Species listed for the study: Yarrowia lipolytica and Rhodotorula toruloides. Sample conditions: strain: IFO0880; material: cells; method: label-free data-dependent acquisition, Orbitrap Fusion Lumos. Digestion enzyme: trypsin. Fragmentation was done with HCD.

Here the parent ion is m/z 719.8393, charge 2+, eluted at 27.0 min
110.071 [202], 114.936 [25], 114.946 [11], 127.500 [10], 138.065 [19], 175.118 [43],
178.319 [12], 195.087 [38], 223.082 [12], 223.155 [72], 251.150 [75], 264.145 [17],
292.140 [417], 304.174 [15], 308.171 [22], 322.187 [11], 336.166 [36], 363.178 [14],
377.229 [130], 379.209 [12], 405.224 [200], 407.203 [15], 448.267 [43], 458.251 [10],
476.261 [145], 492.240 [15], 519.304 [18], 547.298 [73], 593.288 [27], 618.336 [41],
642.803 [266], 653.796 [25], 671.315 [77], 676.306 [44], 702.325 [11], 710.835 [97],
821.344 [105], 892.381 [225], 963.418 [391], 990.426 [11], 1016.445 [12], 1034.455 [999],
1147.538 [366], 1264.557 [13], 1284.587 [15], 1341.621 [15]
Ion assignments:
- 175.118: y1 +R
- 492.240: y4 +STE
- 593.288: y5 +T
- 821.344: y6 +C[+125.0477]
- 892.381: y7 +A
- 963.418: y8 +A
- 1147.538: y10 +IA
- 1284.587: y11 +H
- 642.803: y11++
- 1341.621: y12 +G
- 671.315: y12++
- 292.140: b3 +PGH
- 405.224: b4 +I
- 476.261: b5 +A
- 547.298: b6 +A
- 618.336: b7 +A
- 1264.557: b12
- 458.251: b5-H2O
- 264.145: a3
- 377.229: a4
- 448.267: a5
- 519.304: a6
- 710.835: precursor-H2O++
- 195.087: internal GH
- 223.155: internal HI-CO
- 251.150: internal HI
- 308.171: internal GHI
- 322.187: internal HIA
- 379.209: internal GHIA
- 110.071: imm H
Sequences that fit:
1) PGHIAAAC[+125.0477]TSTER, 0.99
Stretches of unproven order: S10-E12